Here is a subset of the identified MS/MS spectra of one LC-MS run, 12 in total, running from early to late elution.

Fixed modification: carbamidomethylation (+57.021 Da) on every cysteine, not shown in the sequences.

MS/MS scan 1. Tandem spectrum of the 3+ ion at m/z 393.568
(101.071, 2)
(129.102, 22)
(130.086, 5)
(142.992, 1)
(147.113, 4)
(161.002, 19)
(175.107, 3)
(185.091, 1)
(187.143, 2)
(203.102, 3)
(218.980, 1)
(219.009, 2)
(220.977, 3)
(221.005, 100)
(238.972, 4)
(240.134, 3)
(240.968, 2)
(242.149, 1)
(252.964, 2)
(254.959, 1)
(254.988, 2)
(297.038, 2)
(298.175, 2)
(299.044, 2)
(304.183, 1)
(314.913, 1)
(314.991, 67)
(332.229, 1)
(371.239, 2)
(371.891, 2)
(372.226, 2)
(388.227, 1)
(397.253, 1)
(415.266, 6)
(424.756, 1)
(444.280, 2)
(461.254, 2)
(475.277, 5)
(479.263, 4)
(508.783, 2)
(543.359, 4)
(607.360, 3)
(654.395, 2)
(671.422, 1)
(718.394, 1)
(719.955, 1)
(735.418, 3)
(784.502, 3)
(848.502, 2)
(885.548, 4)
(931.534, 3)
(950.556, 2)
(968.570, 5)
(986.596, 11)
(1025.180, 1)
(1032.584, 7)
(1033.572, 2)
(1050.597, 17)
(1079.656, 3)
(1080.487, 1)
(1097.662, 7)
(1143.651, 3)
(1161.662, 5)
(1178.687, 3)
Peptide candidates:
1. KTTLQKM[+15.9949]GKK | confident
Share of listed intensity explained: 32%; Taxon: Homo sapiens
Peak assignments: 101.071 imm Q | 129.102 y1-H2O | 130.086 y1-NH3 | 147.113 y1 | 240.134 y4²⁺ | 304.183 y5²⁺ | 332.229 y3 | 415.266 y4-CH4SO | 424.756 y7²⁺ | 444.280 b4 | 461.254 y4-H2O | 475.277 y8²⁺ | 479.263 y4 | 543.359 y5-CH4SO | 607.360 y5 | 671.422 y6-CH4SO | 718.394 y6-NH3 | 735.418 y6 | 784.502 y7-CH4SO | 848.502 y7 | 885.548 y8-CH4SO | 931.534 y8-H2O | 986.596 y9-CH4SO | 1032.584 b9 | 1033.572 y9-NH3 | 1050.597 y9 | 1178.687 p

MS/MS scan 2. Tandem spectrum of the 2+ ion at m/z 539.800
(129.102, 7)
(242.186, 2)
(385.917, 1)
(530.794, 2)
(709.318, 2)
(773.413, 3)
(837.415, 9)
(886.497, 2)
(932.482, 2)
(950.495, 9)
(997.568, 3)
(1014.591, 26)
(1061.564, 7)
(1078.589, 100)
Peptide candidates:
1. KLKEQM[+15.9949]SAK | probable
2. KLKEREEF | unlikely
The fragments do not clearly separate these candidates.
Share of listed intensity explained: 79%; Taxon: Homo sapiens
Peak assignments under the best match: 129.102 y1-H2O | 242.186 b2 | 530.794 p-H2O²⁺ | 709.318 y6 | 773.413 y7-CH4SO | 837.415 y7 | 886.497 y8-CH4SO | 932.482 b8 | 950.495 y8 | 1078.589 p

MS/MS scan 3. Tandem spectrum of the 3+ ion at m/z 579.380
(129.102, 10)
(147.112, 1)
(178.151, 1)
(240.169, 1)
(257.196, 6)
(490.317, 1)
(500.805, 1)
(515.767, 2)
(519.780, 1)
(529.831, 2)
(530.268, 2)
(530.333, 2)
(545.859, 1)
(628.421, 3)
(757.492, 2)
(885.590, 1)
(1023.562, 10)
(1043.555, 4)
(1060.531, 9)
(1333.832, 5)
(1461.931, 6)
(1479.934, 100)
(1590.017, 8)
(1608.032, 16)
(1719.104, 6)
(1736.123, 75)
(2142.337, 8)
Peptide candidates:
1. KKPAAAGVKKVAKSPKK | probable
Share of listed intensity explained: 80%; Taxon: Homo sapiens
Peak assignments: 129.102 b2²⁺ | 147.112 y1 | 240.169 b2-NH3 | 257.196 b2 | 757.492 y7 | 885.590 y8 | 1461.931 b15 | 1479.934 y15 | 1590.017 b16 | 1608.032 y16 | 1736.123 p

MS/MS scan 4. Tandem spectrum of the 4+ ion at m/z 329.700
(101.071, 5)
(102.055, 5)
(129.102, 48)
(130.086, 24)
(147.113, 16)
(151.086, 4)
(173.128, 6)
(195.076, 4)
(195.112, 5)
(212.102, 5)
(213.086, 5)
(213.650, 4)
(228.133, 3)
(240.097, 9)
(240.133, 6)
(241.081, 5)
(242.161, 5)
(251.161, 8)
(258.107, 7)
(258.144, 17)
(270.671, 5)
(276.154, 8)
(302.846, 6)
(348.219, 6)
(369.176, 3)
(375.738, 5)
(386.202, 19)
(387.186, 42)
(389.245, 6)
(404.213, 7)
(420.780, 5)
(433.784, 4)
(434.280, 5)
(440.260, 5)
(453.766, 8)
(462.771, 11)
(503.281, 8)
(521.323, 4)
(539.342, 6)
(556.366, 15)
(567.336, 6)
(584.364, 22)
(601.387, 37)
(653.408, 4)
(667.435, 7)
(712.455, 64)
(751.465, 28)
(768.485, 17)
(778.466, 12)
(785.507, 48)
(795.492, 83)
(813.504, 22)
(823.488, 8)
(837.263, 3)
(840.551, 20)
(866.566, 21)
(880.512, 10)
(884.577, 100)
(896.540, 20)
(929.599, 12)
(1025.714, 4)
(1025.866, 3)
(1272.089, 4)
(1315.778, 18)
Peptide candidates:
1. RLRGTKTVQEK | confident
Share of listed intensity explained: 52%; Taxon: Homo sapiens
Peak assignments: 101.071 imm Q | 102.055 imm E | 129.102 y1-H2O | 130.086 y1-NH3 | 147.113 y1 | 213.650 b3²⁺ | 242.161 b4²⁺ | 258.144 y2-H2O | 276.154 y2 | 348.219 b6-NH3²⁺ | 386.202 y3-H2O | 387.186 y3-NH3 | 404.213 y3 | 503.281 y4 | 556.366 a5 | 567.336 b5-NH3 | 584.364 b5 | 712.455 b6 | 785.507 a7 | 795.492 b7-H2O | 813.504 b7 | 1315.778 p

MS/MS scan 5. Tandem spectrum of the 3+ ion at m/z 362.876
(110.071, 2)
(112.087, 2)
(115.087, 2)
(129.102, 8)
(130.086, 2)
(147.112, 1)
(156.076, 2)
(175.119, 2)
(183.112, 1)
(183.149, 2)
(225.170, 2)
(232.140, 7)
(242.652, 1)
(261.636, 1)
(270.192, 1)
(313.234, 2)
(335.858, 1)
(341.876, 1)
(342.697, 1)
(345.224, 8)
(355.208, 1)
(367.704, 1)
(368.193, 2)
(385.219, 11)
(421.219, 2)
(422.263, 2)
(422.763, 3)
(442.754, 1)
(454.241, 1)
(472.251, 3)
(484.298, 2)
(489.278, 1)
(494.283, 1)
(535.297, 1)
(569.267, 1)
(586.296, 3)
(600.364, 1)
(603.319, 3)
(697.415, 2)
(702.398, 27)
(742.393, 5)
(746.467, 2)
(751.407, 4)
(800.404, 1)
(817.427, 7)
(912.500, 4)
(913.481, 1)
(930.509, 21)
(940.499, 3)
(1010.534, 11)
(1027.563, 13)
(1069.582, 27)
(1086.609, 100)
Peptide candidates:
1. RLDSNRIGR | confident
Share of listed intensity explained: 67%; Taxon: Homo sapiens
Peak assignments: 112.087 imm R-NH3 | 175.119 y1 | 232.140 y2 | 242.652 y4-NH3²⁺ | 270.192 b2 | 342.697 y6-H2O²⁺ | 345.224 y3 | 368.193 b3-NH3 | 385.219 b3 | 454.241 b4-H2O | 472.251 b4 | 484.298 y4-NH3 | 569.267 b5-NH3 | 586.296 b5 | 702.398 y6 | 742.393 b6 | 800.404 y7-NH3 | 817.427 y7 | 912.500 b8 | 913.481 y8-NH3 | 930.509 y8 | 1086.609 p

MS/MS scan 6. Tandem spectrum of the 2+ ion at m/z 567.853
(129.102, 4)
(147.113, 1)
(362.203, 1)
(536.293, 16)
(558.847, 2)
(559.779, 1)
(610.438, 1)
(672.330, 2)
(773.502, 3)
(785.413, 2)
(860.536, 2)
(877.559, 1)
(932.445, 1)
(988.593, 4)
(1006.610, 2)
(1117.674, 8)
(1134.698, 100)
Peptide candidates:
1. RLKVLYSQK | probable
Share of listed intensity explained: 78%; Taxon: Homo sapiens
Peak assignments: 129.102 y1-H2O | 147.113 y1 | 362.203 y3 | 558.847 p-H2O²⁺ | 610.438 b5 | 773.502 b6 | 860.536 b7 | 988.593 b8 | 1134.698 p

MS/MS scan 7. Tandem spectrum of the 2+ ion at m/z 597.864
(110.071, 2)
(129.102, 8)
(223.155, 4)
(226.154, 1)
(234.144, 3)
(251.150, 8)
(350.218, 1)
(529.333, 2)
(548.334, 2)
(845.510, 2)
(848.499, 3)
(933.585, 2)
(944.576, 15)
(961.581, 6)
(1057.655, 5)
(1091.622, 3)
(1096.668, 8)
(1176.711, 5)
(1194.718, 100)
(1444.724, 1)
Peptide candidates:
1. HIIEGKGLISK | probable
Share of listed intensity explained: 87%; Taxon: Homo sapiens
Peak assignments: 110.071 imm H | 129.102 y1-H2O | 223.155 a2 | 234.144 y2 | 251.150 b2 | 529.333 y10²⁺ | 848.499 b8 | 933.585 a9 | 944.576 y9 | 961.581 b9 | 1057.655 y10 | 1194.718 p

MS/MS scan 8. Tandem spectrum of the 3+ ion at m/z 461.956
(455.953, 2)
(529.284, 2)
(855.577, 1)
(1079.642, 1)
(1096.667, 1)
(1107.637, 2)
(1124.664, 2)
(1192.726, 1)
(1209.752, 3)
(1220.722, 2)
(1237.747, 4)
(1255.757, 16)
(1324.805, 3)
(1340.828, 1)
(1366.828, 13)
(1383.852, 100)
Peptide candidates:
1. RTRDLVRAGVLK | probable
Share of listed intensity explained: 77%; Taxon: Homo sapiens
Peak assignments: 455.953 p-H2O³⁺ | 529.284 b4 | 855.577 y8 | 1096.667 a10 | 1107.637 b10-NH3 | 1124.664 b10 | 1209.752 y11-H2O | 1220.722 b11-NH3 | 1237.747 b11 | 1383.852 p

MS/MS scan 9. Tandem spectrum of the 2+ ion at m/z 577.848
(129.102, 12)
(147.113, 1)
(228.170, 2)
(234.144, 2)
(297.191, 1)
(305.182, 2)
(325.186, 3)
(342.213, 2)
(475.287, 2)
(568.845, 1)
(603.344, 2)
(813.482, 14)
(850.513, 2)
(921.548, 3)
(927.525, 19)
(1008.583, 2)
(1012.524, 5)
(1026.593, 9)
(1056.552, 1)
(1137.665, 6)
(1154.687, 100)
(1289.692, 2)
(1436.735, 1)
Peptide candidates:
1. KVNPIQGLASK | confident
Share of listed intensity explained: 91%; Taxon: Homo sapiens
Peak assignments: 129.102 y1-H2O | 147.113 y1 | 228.170 b2 | 234.144 y2 | 305.182 y3 | 325.186 b3-NH3 | 342.213 b3 | 475.287 y5 | 568.845 p-H2O²⁺ | 603.344 y6 | 813.482 y8 | 850.513 b8 | 921.548 b9 | 927.525 y9 | 1008.583 b10 | 1026.593 y10 | 1154.687 p

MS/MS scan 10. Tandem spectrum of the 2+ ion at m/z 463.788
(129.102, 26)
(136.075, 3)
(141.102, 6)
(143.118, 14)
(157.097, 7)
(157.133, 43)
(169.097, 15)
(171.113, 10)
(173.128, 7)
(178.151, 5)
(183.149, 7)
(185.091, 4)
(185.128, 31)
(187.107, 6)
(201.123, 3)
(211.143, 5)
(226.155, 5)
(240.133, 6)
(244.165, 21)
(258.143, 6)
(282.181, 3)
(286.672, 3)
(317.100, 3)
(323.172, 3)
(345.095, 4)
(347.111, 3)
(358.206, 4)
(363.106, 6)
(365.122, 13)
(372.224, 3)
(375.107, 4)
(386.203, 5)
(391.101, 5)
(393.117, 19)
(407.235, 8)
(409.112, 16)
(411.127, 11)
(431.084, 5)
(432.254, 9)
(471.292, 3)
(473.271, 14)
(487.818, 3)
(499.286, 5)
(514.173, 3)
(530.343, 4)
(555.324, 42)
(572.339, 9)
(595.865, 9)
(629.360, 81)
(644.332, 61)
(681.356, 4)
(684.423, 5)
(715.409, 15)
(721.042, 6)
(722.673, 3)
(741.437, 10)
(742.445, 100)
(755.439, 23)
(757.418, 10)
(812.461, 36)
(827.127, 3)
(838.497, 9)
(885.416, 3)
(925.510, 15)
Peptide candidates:
1. ALLGVTGAPK | confident
Share of listed intensity explained: 51%; Taxon: Homo sapiens
Peak assignments: 129.102 y1-H2O | 141.102 int. AP-CO | 143.118 int. LG-CO | 157.097 int. GV | 157.133 a2 | 169.097 int. AP | 171.113 int. LG | 173.128 int. VT-CO | 185.128 b2 | 201.123 int. VT | 226.155 y2-H2O | 240.133 int. GVT-H2O | 244.165 y2 | 258.143 int. GVT | 286.672 y6²⁺ | 372.224 y4 | 473.271 y5 | 572.339 y6 | 629.360 y7 | 742.445 y8 | 838.497 y9-NH3

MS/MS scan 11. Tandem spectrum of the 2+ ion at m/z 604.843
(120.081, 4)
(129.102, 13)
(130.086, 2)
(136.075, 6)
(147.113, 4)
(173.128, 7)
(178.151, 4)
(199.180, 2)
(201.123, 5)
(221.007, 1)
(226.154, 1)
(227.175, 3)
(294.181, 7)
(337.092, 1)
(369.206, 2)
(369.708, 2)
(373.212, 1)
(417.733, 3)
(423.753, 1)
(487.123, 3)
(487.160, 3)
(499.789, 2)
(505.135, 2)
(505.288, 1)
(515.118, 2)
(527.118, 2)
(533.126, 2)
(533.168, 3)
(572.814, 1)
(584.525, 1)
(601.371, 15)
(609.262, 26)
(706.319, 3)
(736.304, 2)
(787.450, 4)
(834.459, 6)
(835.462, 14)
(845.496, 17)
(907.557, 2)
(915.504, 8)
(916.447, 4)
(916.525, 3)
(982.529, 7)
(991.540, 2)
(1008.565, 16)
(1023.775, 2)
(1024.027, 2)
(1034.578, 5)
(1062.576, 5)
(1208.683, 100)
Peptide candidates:
1. SLYPRGIQFK | confident
Share of listed intensity explained: 62%; Taxon: Homo sapiens
Peak assignments: 120.081 imm F | 129.102 y1-H2O | 130.086 y1-NH3 | 136.075 imm Y | 147.113 y1 | 173.128 a2 | 201.123 b2 | 294.181 y2 | 787.450 b7 | 845.496 y7 | 915.504 b8 | 991.540 y8-NH3 | 1008.565 y8 | 1034.578 a9 | 1062.576 b9 | 1208.683 p

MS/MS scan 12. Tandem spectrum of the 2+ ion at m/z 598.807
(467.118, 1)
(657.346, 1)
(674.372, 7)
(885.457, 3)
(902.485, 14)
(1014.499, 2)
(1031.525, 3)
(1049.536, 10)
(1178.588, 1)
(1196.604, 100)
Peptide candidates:
1. FRRVDIDEF | confident
Share of listed intensity explained: 98%; Taxon: Homo sapiens
Peak assignments: 657.346 b5-NH3 | 674.372 b5 | 885.457 b7-NH3 | 902.485 b7 | 1014.499 b8-NH3 | 1031.525 b8 | 1049.536 y8 | 1196.604 p

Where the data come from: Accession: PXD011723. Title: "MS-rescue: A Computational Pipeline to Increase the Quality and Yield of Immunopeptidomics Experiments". Organism(s): Homo sapiens. Digestion: none; peptides measured without protease treatment. Instrument used: Orbitrap Fusion Lumos.